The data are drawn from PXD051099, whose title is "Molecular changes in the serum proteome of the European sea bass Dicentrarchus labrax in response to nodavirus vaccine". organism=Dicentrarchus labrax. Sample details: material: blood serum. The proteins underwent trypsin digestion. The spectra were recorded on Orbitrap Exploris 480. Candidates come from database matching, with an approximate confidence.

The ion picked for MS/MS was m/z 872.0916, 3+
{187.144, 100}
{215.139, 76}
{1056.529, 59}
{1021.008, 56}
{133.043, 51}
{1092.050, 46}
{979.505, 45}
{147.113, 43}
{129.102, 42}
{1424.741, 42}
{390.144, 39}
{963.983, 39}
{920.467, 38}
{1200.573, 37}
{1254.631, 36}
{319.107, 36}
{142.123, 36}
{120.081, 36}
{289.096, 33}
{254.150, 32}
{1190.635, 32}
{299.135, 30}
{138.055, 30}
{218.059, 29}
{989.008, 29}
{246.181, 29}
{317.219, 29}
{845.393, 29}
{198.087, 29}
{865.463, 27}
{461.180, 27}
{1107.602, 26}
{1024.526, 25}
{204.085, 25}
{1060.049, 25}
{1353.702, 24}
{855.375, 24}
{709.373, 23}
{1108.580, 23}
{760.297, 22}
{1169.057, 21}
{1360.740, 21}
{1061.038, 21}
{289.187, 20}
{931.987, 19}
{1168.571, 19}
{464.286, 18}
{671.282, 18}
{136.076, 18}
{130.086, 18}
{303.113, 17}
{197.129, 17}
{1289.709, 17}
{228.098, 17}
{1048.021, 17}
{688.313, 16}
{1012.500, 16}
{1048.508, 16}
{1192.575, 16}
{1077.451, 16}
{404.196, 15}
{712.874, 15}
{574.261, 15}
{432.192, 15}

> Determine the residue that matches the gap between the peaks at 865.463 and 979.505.
The distance between the peaks is 114.042, which fits the residue mass of asparagine (N), 114.043.

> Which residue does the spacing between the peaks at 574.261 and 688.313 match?
Taking the difference yields 114.052, in agreement with asparagine (N), residue mass 114.043.

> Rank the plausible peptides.
* ITGC(cam)AANSGMNIAVM(ox)KNGVNMFAVK: 0.99

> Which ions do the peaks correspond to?
* 120.081 = Imm-F
* 129.102 = y1-H2O
* 130.086 = y1-NH3
* 133.043 = Imm-C(cam)
* 147.113 = y1
* 187.144 = a2
* 197.129 = b2-H2O
* 215.139 = b2
* 218.059 = internal GC(cam)
* 246.181 = y2
* 254.150 = b3-H2O
* 289.096 = internal GC(cam)A
* 303.113 = internal C(cam)AA
* 317.219 = y3
* 319.107 = internal TGC(cam)
* 390.144 = internal TGC(cam)A
* 404.196 = a4
* 432.192 = b4
* 464.286 = y4
* 574.261 = b6
* 671.282 = b7-NH3
* 688.313 = b7
* 709.373 = y6
* 712.874 = y13²⁺
* 865.463 = y8
* 920.467 = y17²⁺
* 931.987 = y18-CH4SO²⁺
* 963.983 = y18²⁺
* 979.505 = y9
* 989.008 = y19-CH4SO²⁺
* 1012.500 = y19-NH3²⁺
* 1021.008 = y19²⁺
* 1024.526 = y20-CH4SO²⁺
* 1048.021 = y20-NH3²⁺
* 1056.529 = y20²⁺
* 1060.049 = y21-CH4SO²⁺
* 1077.451 = b11
* 1092.050 = y21²⁺
* 1107.602 = y10
* 1168.571 = y23-CH4SO²⁺
* 1190.635 = y11-CH4SO
* 1200.573 = y23²⁺
* 1254.631 = y11
* 1289.709 = y12-CH4SO
* 1353.702 = y12
* 1360.740 = y13-CH4SO
* 1424.741 = y13